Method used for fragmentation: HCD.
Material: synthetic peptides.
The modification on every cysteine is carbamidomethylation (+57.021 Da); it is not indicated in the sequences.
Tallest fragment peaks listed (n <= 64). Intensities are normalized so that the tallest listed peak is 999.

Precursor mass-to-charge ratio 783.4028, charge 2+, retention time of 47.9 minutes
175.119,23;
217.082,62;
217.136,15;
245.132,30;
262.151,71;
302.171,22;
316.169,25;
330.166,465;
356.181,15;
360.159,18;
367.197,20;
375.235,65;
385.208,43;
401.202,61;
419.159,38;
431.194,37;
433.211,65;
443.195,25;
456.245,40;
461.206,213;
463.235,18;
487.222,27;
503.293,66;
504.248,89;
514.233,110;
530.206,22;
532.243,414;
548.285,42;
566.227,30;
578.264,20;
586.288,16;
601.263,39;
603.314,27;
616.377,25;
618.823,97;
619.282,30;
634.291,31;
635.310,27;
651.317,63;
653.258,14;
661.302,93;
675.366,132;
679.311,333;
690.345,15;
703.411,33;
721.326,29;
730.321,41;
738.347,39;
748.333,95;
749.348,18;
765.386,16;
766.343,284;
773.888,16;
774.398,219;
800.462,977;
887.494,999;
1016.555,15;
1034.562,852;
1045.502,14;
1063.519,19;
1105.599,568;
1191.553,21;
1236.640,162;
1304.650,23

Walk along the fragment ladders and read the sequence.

The 2+ precursor ion, m/z 783.4028, has neutral mass 1564.791 Da.

Start at 19.018 (water plus a proton) and follow the y series from the C-terminus:
y1 175.119: +156.101 = R
y2 262.151: +87.032 = S
y3 375.235: +113.084 = L/I
y4 503.293: +128.058 = Q
y5 616.377: +113.084 = L/I
y6 703.411: +87.034 = S
y7 800.462: +97.051 = P
y8 887.494: +87.032 = S
y9 1034.562: +147.068 = F
y10 1105.599: +71.037 = A
y11 1236.640: +131.041 = M
Subtract the last y ion from the whole peptide (MH+): 329.16 = a gap that this step does not resolve

b ladder from the N-terminus, baseline proton = 1.007:
b2 217.082: +216.075 = a gap that may be D + T, or E + S (this step gives no order)
b3 330.166: +113.084 = L/I
b4 461.206: +131.040 = M
b5 532.243: +71.037 = A
b6 679.311: +147.068 = F
b7 766.343: +87.032 = S
b ion 1063.519: +297.176 = a gap that this step does not resolve
b ion 1304.650: +241.131 = a gap that may be L/I + Q (this step gives no order)
From the last b ion to the whole peptide (MH+, less water): 243.14 = a gap that may be D + K, or R + S (this step gives no order)

The steps fix [216.075 Da]LMAFSPSLQLSR, where a mass stands for residues that they leave open. Read L as L or I.

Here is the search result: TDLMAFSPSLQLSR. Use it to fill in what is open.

- TD: calculated 216.075, observed 216.075
Its calculated mass is 1564.792 Da, and the precursor gives 1564.791.

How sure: 99%
Peak identities: 175.119 -> y1 | 217.082 -> b2 | 217.136 -> internal-LM-CO | 245.132 -> internal-LM | 262.151 -> y2 | 302.171 -> a3 | 316.169 -> internal-LMA | 330.166 -> b3 | 360.159 -> internal-DLM | 375.235 -> y3 | 385.208 -> internal-SPSL | 431.194 -> internal-DLMA | 433.211 -> a4 | 443.195 -> b4-H2O | 461.206 -> b4 | 463.235 -> internal-LMAF | 503.293 -> y4 | 504.248 -> a5 | 514.233 -> b5-H2O | 532.243 -> b5 | 616.377 -> y5 | 618.823 -> y11++ | 651.317 -> a6 | 661.302 -> b6-H2O | 675.366 -> y12++ | 679.311 -> b6 | 703.411 -> y6 | 738.347 -> a7 | 748.333 -> b7-H2O | 766.343 -> b7 | 774.398 -> p-H2O++ | 800.462 -> y7 | 887.494 -> y8 | 1016.555 -> y9-H2O | 1034.562 -> y9 | 1045.502 -> b10-H2O | 1063.519 -> b10 | 1105.599 -> y10 | 1236.640 -> y11 | 1304.650 -> b12